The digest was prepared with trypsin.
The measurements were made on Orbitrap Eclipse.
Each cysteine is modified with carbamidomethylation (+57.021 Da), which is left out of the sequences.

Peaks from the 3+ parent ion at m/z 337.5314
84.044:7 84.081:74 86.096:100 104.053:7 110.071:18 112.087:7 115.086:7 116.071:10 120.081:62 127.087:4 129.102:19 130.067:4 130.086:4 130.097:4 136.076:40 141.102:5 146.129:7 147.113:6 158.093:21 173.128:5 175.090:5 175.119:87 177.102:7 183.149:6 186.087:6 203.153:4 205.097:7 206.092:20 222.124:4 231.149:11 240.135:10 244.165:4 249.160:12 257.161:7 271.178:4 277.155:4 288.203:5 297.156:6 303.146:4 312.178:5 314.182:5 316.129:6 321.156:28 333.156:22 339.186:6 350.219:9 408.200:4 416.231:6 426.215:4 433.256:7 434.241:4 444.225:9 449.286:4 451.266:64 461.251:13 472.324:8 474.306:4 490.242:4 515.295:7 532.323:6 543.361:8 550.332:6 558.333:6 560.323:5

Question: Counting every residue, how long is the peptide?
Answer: Residues: 8.

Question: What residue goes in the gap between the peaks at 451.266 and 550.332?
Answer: The separation is 99.066, consistent with valine (V) at residue mass 99.068.

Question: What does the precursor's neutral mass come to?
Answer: The value is 1009.572 Da, the product of (m/z − 1.00728) and 3.

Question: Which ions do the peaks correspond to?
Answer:
84.044 Imm-Q-NH3
84.081 Imm-K-NH3
86.096 Imm-L/I
112.087 Imm-R-NH3
120.081 b2-H2O^2+
136.076 Imm-Y
158.093 y1-NH3
175.119 y1
177.102 internal GF-CO
186.087 internal QG
205.097 internal GF
222.124 b4-H2O^2+
240.135 b2-NH3
249.160 internal IY-CO
257.161 b2
277.155 internal IY
297.156 b3-NH3
314.182 b3
321.156 y2-NH3
333.156 internal QGF
433.256 y3-H2O
434.241 y3-NH3
444.225 b4-NH3
451.266 y3
461.251 b4
532.323 y4-H2O
550.332 y4
560.323 b5

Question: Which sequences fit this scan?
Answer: KQGFVIYR, 0.99

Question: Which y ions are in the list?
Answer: y1, y3 and y4.

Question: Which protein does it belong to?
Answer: Ribosomal protein L15 (RPL15, A0A125YX57), residues 56 to 63.

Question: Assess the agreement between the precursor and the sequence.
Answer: Expected m/z 337.5309; deviation +1.5 ppm.

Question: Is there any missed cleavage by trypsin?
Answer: Yes, 1: after K1.